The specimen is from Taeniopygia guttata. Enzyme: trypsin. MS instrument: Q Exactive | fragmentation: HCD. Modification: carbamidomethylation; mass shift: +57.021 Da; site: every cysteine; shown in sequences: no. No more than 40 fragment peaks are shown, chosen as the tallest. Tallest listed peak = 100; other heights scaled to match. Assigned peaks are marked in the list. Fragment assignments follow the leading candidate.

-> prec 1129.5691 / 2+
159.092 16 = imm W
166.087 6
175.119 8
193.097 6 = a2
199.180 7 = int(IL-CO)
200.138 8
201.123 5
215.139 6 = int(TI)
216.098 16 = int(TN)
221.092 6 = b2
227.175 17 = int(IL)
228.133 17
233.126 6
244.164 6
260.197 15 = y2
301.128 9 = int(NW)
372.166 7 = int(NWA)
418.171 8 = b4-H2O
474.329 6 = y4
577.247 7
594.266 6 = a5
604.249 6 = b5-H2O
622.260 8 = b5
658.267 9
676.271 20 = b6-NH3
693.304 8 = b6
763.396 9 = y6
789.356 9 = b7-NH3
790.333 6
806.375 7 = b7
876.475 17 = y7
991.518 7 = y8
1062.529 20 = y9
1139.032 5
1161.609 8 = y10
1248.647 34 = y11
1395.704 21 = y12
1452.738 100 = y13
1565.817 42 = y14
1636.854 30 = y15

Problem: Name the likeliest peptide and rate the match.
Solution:
1. GYTNWAIGFSVADLCETILK - fairly high, 90%